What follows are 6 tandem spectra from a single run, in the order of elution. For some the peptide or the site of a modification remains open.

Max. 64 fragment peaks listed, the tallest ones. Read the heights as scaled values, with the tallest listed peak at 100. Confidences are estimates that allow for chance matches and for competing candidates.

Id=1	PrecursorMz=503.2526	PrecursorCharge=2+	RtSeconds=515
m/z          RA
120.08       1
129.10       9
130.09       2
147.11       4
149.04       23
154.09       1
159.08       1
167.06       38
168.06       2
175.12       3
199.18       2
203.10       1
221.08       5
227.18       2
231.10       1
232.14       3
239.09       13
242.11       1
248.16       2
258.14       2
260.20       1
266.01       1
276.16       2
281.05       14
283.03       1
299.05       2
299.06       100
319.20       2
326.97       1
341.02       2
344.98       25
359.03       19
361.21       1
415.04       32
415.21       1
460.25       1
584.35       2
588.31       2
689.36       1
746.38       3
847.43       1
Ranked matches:
  GTTGTQLN(deam)GR (0.85)
Monoisotopic mass: 1004.4887 Da; Error: +1.9 ppm; Precursor neutral mass: 1004.491 Da
Fragment assignments: y1 = 175.12, y2 = 232.14, y4 = 460.25, y5 = 588.31, y6 = 689.36, y7 = 746.38, y8 = 847.43, b2 = 159.08, y8-H2O++ = 415.21, b3-H2O = 242.11

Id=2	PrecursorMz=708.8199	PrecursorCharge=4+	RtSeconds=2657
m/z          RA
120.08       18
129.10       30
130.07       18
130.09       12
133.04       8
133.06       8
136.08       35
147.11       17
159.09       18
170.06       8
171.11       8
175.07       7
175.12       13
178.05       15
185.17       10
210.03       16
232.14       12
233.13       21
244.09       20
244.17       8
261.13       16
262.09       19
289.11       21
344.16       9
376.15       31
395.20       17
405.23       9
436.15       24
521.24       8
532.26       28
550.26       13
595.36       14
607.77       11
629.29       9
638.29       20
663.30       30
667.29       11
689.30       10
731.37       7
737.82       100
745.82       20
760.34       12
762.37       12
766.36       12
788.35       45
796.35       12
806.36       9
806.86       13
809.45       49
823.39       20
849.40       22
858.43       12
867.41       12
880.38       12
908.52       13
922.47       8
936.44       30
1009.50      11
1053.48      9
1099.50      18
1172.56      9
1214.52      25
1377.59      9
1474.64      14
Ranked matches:
  KNETLFHSC(cam)SAPM(ox)VC(cam)WTVC(cam)SC(cam)LK at M+1 (0.90)
Monoisotopic mass: 2830.2369 Da; Precursor neutral mass: 2831.250 Da (M+1 peak)
Fragment assignments: y1 = 147.11, y5 = 667.29, y6 = 766.36, y7 = 867.41, y8 = 1053.48, b11++ = 638.29, b13++ = 760.34, b17+++ = 689.30, y1-H2O = 129.10, y1-NH3 = 130.09, y7-H2O = 849.40, b9-H2O = 1099.50, b9-H2O++ = 550.26, b11-H2O++ = 629.29, imm F = 120.08, imm C(cam) = 133.04, imm W = 159.09

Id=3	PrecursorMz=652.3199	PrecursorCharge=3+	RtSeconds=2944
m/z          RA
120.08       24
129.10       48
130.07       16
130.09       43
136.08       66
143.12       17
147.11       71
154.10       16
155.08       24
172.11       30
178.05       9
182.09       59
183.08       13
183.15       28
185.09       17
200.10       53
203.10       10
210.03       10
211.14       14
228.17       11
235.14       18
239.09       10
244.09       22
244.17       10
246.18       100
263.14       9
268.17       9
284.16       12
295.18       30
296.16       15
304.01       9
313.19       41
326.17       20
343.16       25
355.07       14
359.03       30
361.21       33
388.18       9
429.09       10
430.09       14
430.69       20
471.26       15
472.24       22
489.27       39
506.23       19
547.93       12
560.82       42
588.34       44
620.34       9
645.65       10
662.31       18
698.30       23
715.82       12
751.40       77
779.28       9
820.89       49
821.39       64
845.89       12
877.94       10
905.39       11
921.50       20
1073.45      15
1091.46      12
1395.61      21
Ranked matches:
  QAIPLDENEGIYVQDVK plus an aluminium ion in place of three protons (+23.958 Da), site not determined (0.90)
Precursor neutral mass: 1953.938 Da
Fragment assignments: y1 = 147.11, y2 = 246.18, y3 = 361.21, y4 = 489.27, y5 = 588.34, y6 = 751.40, y8 = 921.50, b2 = 200.10, b3 = 313.19, b6 = 662.31, b8 = 905.39, b10 = 1091.46, y1-H2O = 129.10, y1-NH3 = 130.09, y2-H2O = 228.17, y4-H2O = 471.26, y4-NH3 = 472.24, b2-H2O = 182.09, b2-NH3 = 183.08, b3-H2O = 295.18, b3-NH3 = 296.16, b10-H2O = 1073.45, a2 = 172.11, internal-IP-CO = 183.15, internal-IP = 211.14, internal-YV-CO = 235.14, internal-EN = 244.09, internal-YV = 263.14, internal-VQD = 343.16, internal-YVQD = 506.23, imm Y = 136.08

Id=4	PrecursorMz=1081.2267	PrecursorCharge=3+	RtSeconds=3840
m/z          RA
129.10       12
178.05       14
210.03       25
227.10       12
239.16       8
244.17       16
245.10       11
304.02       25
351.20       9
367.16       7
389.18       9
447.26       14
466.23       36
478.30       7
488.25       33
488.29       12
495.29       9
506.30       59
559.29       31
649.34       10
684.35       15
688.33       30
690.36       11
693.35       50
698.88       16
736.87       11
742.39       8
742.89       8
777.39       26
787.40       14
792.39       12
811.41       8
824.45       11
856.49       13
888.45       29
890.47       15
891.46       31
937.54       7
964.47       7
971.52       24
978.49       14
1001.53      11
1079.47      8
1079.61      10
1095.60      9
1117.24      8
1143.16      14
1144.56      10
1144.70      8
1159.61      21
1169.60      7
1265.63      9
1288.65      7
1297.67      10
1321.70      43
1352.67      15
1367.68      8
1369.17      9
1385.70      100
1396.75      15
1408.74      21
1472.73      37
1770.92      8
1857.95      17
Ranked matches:
  GPIAMQSGPKPLFRRMSSLVGPTQSFFM(ox)R at M+2 (0.40)
Precursor neutral mass: 3240.658 Da (M+2 peak)
Fragment assignments: y12 = 1385.70, y12++ = 693.35, y13 = 1472.73, y13++ = 736.87, y23++ = 1321.70, b18++ = 971.52, y12-H2O = 1367.68, y12-H2O++ = 684.35, y13-CH4SO = 1408.74

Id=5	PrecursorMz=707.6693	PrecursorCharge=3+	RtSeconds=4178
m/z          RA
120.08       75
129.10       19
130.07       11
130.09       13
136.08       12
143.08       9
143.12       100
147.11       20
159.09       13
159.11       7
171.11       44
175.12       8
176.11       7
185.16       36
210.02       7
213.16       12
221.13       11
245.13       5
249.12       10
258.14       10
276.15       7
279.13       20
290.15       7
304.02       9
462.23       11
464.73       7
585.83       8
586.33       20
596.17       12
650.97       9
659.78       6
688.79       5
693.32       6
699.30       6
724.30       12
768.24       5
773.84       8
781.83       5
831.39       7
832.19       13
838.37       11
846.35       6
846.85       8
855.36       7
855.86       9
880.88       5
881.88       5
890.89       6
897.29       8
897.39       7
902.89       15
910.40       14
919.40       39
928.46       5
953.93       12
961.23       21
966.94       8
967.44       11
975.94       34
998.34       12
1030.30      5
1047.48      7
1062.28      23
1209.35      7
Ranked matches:
  AVIGSTYMLTQDEVLWEK plus a calcium ion in place of two protons (+37.947 Da), site not determined (0.40)
Precursor neutral mass: 2119.986 Da
Fragment assignments: y1 = 147.11, y2 = 276.15, y3 = 462.23, y14++ = 890.89, y15++ = 919.40, y16++ = 975.94, y16+++ = 650.97, b2 = 171.11, y1-H2O = 129.10, y1-NH3 = 130.09, y2-H2O = 258.14, y13-H2O++ = 838.37, y14-H2O++ = 881.88, y15-H2O++ = 910.40, y16-H2O++ = 966.94, a2 = 143.12, imm Y = 136.08, imm W = 159.09, y16-H2O++ isotope = 967.44

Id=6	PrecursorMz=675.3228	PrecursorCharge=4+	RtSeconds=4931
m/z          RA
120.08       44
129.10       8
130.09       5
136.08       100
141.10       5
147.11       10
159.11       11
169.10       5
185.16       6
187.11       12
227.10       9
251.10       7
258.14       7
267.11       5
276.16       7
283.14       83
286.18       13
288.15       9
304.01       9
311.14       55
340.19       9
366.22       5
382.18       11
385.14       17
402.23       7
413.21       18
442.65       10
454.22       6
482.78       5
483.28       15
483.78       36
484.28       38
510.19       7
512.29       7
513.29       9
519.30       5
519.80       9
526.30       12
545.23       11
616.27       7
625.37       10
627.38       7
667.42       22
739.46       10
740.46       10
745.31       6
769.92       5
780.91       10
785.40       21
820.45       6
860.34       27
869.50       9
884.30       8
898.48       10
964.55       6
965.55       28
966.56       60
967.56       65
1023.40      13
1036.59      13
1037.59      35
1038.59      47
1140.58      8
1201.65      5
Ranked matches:
  RMPC(cam)AEDYLSVVLNQLC(cam)VLHEK with an aluminium ion in place of three protons (+23.958 Da) (unlocalised) (0.90)
Precursor neutral mass: 2697.262 Da
Fragment assignments: y1 = 147.11, y2 = 276.16, y3 = 413.21, y4 = 526.30, y5 = 625.37, y6 = 785.40, y7 = 898.48, y9 = 1140.58, y13++ = 769.92, b2 = 288.15, b4 = 545.23, b5 = 616.27, b6++ = 385.14, b7 = 884.30, b7++ = 442.65, y1-H2O = 129.10, y1-NH3 = 130.09, y2-H2O = 258.14, internal-SVV = 286.18, imm Y = 136.08

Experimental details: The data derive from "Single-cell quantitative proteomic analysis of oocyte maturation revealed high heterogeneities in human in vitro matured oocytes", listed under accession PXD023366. The sample analysed here came from Homo sapiens. The sample: material: oocyte (single cell); time: metaphase II; treatment: in vivo maturation. Cleaved with trypsin. Measured on Q Exactive HF (HCD).